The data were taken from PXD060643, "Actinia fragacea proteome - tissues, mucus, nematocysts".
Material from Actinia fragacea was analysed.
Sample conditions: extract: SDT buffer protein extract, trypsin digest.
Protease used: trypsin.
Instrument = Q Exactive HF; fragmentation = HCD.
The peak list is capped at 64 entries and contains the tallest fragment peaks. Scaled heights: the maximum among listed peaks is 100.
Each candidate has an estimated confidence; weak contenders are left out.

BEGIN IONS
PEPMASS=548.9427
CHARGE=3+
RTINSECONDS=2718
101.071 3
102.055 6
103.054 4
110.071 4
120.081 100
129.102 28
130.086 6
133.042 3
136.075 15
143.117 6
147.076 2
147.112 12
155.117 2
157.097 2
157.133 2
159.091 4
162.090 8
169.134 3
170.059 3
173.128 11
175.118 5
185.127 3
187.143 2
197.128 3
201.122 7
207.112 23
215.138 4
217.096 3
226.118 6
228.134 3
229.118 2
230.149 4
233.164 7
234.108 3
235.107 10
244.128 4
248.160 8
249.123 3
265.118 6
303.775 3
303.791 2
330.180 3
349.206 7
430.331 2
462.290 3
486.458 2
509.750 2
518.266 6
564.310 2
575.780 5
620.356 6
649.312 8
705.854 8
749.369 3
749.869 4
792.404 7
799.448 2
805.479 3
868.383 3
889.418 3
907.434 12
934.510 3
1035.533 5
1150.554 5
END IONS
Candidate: FSLFDKDGDGTITTK
Assignment confidence: confident, 99%
Modified residues: none | Molecular formula: C73H113N17O26 | Backbone bonds with an ion: 12 of 14 | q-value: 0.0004 | Neutral mass: 1643.806 Da
Peak identities: 120.081 = immonium F | 129.102 = y1-H2O | 130.086 = y1-NH3 | 147.112 = y1 | 173.128 = SL-CO internal | 187.143 = TI-CO internal | 197.128 = TI-H2O internal | 201.122 = SL internal | 207.112 = a2 | 215.138 = TI internal | 217.096 = b2-H2O | 230.149 = y2-H2O | 235.107 = b2 | 244.128 = DK internal | 248.160 = y2 | 330.180 = b3-H2O | 349.206 = y3 | 462.290 = y4 | 509.750 = y10-NH3++ | 518.266 = y10++ | 575.780 = y11++ | 620.356 = y6 | 649.312 = y12++ | 705.854 = y13++ | 749.369 = y14++ | 749.869 = y14++ M+1 | 792.404 = y8 | 889.418 = y9-H2O | 907.434 = y9 | 1035.533 = y10 | 1150.554 = y11